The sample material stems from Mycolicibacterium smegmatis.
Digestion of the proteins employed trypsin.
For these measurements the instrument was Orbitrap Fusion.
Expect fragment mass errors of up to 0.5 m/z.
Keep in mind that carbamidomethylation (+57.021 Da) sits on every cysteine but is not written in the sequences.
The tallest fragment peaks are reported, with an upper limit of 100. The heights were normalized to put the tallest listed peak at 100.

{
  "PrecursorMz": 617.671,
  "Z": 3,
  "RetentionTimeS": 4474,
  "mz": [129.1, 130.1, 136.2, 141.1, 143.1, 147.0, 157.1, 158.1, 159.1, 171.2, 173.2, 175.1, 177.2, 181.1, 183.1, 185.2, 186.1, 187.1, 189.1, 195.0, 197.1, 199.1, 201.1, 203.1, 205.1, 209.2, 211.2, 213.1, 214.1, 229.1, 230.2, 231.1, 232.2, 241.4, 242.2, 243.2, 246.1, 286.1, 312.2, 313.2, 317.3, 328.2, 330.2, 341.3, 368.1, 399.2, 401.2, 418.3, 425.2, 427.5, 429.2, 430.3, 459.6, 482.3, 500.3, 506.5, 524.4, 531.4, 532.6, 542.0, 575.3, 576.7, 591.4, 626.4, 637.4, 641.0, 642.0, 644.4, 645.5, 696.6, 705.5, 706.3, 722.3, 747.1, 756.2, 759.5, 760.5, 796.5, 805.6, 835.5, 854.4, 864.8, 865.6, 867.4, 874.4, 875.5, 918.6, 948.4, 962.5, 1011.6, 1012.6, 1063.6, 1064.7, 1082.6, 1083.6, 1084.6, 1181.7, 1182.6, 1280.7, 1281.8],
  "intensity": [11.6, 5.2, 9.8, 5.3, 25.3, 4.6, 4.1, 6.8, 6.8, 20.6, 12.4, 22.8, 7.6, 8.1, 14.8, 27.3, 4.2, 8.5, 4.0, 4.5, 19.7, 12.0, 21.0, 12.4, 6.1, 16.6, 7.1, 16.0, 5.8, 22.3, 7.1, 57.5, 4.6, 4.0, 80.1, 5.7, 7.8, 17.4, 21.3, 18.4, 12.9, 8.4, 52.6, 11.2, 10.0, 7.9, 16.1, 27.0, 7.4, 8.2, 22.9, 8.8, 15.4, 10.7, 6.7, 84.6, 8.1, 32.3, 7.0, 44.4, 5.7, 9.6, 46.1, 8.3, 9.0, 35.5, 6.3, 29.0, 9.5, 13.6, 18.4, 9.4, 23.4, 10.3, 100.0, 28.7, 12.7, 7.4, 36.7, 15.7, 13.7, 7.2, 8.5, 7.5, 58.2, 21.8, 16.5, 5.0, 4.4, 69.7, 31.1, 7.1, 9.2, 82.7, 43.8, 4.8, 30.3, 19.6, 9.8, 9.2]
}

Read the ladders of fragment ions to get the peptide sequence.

The precursor is at m/z 617.671, its charge is 3+, and its neutral mass is 1849.991 Da.

y series, C-terminal residue first, counted from water plus a proton (19.018):
y1 175.1: +156.1 = R
y2 246.1: +71.0 = A
y3 317.3: +71.2 = A
y4 418.3: +101.0 = T
y5 531.4: +113.1 = L/I
y6 644.4: +113.0 = L/I
y7 759.5: +115.1 = D
y8 874.4: +114.9 = D
y9 1011.6: +137.2 = H
y10 1082.6: +71.0 = A
y11 1181.7: +99.1 = V
y12 1280.7: +99.0 = V
Remainder from the last y ion to MH+: 570.3 = a stretch of undetermined residues

Here is the b series, read from the N-terminus and starting from a proton (1.007):
b ion 129.1: +128.1 = perhaps K/Q, or A + G (order unknown)
b ion 242.2: +113.1 = L/I
b ion 341.3: +99.1 = V

b 341.3 plus y 1280.7 differs from the neutral mass plus two protons by 230.0 = perhaps D + D, or E + T, or M + V (order unknown)

That gives {128.1}LV{230.0}VVAHDDLLTAAR; these steps do not settle the rest. Each L may be isoleucine.

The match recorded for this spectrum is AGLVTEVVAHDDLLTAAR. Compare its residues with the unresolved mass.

- AG: calculated 128.059, observed 128.1
- TE: calculated 230.090, observed 230.0
Peptide mass: 1849.990 Da (calculated).

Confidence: high
Peaks accounted for:
- y1, 175.1
- y2, 246.1
- y3, 317.3
- y3++, 159.1
- y4, 418.3
- y5, 531.4
- y6, 644.4
- y7, 759.5
- y8, 874.4
- y9, 1011.6
- y9++, 506.5
- y10, 1082.6
- y10++, 542.0
- y11, 1181.7
- y11++, 591.4
- y12, 1280.7
- y12++, 641.0
- y13++, 705.5
- y14++, 756.2
- y15++, 805.6
- b2, 129.1
- b3, 242.2
- b4, 341.3
- y1-H2O, 157.1
- y1-NH3, 158.1
- y2-NH3, 229.1
- y4-NH3, 401.2
- y13-H2O++, 696.6
- y14-H2O++, 747.1
- y15-H2O++, 796.5
- y6 isotope, 645.5
- y7 isotope, 760.5
- y8 isotope, 875.5
- y9 isotope, 1012.6
- y10 isotope, 1083.6
- y11 isotope, 1182.6
- y12 isotope, 1281.8